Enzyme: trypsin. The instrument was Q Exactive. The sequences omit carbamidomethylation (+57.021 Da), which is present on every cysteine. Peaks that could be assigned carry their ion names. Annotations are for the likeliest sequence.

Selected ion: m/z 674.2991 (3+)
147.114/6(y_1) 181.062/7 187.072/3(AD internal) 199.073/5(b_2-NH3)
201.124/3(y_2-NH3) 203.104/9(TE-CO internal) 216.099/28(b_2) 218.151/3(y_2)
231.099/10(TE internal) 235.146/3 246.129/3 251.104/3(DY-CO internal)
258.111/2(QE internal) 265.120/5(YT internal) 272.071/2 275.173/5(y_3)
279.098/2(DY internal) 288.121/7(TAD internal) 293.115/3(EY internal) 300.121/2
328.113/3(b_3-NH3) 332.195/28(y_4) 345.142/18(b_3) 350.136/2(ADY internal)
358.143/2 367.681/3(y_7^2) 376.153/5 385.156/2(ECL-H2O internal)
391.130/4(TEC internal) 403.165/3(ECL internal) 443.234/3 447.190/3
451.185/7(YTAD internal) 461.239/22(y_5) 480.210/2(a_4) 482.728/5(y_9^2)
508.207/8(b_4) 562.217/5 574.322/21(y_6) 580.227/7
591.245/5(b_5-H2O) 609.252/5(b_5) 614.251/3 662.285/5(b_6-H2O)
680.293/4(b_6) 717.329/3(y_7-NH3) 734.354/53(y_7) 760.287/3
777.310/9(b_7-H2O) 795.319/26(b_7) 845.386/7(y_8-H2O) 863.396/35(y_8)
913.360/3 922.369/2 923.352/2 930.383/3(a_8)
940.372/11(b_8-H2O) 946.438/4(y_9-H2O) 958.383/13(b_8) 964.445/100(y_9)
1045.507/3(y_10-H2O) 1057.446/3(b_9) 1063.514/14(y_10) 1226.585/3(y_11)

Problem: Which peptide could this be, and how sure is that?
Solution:
- SQEYTADYVTECLEGGAK: high, 99%

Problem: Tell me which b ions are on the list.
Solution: b2, b3, b4, b5, b6, b7, b8 and b9.

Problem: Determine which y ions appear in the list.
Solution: y1, y2, y3, y4, y5, y6, y7, y8, y9, y10 and y11.

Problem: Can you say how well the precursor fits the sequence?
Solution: Using the theoretical m/z of 674.2983, one obtains an error of +1.1 ppm.

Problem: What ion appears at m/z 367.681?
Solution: Ion: y_7^2. m/z: 367.681. Corresponds to the last 7 residues (CLEGGAK), charge 2+.